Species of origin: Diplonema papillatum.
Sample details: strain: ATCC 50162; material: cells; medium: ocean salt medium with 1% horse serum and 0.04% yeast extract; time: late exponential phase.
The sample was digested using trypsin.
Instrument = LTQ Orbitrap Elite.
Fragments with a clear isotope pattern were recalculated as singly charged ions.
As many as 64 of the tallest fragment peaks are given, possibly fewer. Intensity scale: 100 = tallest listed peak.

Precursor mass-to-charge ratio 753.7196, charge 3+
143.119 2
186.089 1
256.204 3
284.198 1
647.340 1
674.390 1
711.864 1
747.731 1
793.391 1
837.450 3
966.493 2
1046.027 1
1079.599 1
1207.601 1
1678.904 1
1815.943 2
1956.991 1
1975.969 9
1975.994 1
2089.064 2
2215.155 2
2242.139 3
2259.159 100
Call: [Carbamidomethyl]-IIC[Carbamidomethyl]HLKDDQLEYLEEKR - 0.35
Peak assignments: 674.390 -> y5; 837.450 -> y6 +Y; 966.493 -> y7 +E; 1079.599 -> y8 +L; 1678.904 -> y13; 1815.943 -> y14 +H; 1975.969 -> y15 +C[Carbamidomethyl]; 2089.064 -> y16 +I; 284.198 -> b2 +[Carbamidomethyl]-II; 647.340 -> b10^2+; 711.864 -> b11^2+ +E; 793.391 -> b12^2+ +Y; 143.119 -> a1; 256.204 -> a2; 747.731 -> precursor-H2O^3+; 2259.159 -> precursor